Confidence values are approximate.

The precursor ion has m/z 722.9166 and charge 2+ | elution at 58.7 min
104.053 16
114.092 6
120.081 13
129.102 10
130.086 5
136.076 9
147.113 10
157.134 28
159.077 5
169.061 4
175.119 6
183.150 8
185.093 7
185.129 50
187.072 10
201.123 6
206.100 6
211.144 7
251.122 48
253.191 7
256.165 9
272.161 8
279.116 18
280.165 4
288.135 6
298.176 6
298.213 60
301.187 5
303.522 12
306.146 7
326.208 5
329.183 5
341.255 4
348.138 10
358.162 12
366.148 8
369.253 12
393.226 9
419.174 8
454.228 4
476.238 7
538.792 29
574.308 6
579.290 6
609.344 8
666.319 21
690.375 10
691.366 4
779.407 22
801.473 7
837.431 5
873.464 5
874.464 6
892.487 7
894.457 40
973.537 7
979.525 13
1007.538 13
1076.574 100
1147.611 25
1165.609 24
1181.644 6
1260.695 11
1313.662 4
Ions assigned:
* 175.12 = y(1) +R
* 393.23 = y(3) +FA
* 579.29 = y(5) +AD
* 666.32 = y(6) +S
* 779.41 = y(7) +L
* 892.49 = y(8) +I
* 979.53 = y(9) +S
* 1076.57 = y(10) +P
* 538.79 = y(10)++
* 1147.61 = y(11) +A
* 574.31 = y(11)++
* 1260.70 = y(12) +I
* 185.13 = b(2) +AI
* 298.21 = b(3) +I
* 369.25 = b(4) +A
* 1181.64 = b(12)-H2O
* 157.13 = a(2)
* 341.26 = a(4)
* 159.08 = internal SA
* 185.09 = internal PS
* 187.07 = internal AD
* 201.12 = internal SI
* 272.16 = internal LSA
* 280.17 = internal PSI-H2O
* 298.18 = internal PSI
* 120.08 = imm(F)
Call: AIIAPSILSADFAR (99%)
Modifications: none | Source protein: Ribulose-phosphate 3-epimerase (rpe, A0ABT6THV1) | Measured neutral mass: 1443.819 Da
Probable second peptide in the scan: MFSALGFTLEEAK, charge 2, m/z 722.37; its peaks: y(1) 147.11, b(2) 279.12, b(3) 366.15, y(4) 476.24, y(7) 837.43, y(8) 894.46, y(9) 1007.54, y(11) 1165.61

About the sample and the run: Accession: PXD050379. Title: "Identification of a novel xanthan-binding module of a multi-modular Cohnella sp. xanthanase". The specimen is from Cohnella sp. A xanthan-degrading Cohnella sp. isolate from spoiled food thickener was grown on LB, glucose mineral medium or xanthan mineral medium. Culture supernatant secretomes (three biological replicates per medium) were compared by label-free proteomics to find xanthan-induced enzymes, leading to the xanthanase CspXan9 and its novel CBM66 xanthan-binding module. The sample: strain: 56 VKM B-36720; genome: JAZDQE000000000; material: culture supernatant (secretome); extract: in-gel tryptic digest. The peptides result from digestion with trypsin. Measured on Q Exactive HF (HCD).